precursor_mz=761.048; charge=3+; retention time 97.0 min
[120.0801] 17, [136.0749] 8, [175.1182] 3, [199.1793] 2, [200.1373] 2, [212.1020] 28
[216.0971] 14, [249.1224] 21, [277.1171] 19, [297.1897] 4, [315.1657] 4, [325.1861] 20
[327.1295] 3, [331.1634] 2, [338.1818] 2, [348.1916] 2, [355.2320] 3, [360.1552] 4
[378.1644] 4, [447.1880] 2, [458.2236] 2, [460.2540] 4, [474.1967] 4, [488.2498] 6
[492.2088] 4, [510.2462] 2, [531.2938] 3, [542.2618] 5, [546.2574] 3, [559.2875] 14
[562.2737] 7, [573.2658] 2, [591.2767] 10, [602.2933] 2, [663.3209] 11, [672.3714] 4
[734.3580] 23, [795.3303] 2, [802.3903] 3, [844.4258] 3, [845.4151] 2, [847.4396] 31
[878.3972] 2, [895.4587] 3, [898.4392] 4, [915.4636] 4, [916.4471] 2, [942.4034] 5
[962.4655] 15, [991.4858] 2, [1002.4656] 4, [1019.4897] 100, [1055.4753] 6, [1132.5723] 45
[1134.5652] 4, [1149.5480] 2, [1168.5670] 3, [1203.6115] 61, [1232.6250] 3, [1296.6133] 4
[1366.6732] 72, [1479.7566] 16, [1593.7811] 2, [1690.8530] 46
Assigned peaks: 120.0801 (immonium F) | 136.0749 (immonium Y) | 175.1182 (y1) | 212.1020 (int(PN)) | 216.0971 (int(TN)) | 249.1224 (a2) | 277.1171 (b2) | 315.1657 (int(TNV)) | 325.1861 (int(PNI)) | 338.1818 (y2) | 348.1916 (int(IYA)) | 360.1552 (b3-H2O) | 378.1644 (b3) | 474.1967 (b4-H2O) | 488.2498 (int(PNIY)) | 492.2088 (b4) | 510.2462 (y9 2+) | 559.2875 (int(PNIYA)) | 562.2737 (y4) | 573.2658 (b5-H2O) | 591.2767 (b5) | 663.3209 (y5) | 672.3714 (int(PNIYAI)) | 734.3580 (y6) | 847.4396 (y7) | 895.4587 (y16 2+) | 915.4636 (b8) | 962.4655 (y8) | 1002.4656 (y9-NH3) | 1019.4897 (y9) | 1132.5723 (y10) | 1149.5480 (b10) | 1203.6115 (y11) | 1366.6732 (y12) | 1479.7566 (y13) | 1690.8530 (y15)
First choice: FETNVPNIYAIGDIATSHYR
Est. probability: 0.99
Alternatives: -
Modifications: none; Calculated mass: 2280.1175 Da; Bond coverage: 16 of 19; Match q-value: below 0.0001; Neutral mass: 2280.122 Da

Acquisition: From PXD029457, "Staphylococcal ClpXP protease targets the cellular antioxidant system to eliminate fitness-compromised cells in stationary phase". This one is from Staphylococcus aureus. Protein digestion was performed with trypsin. Acquired on Orbitrap Fusion Lumos.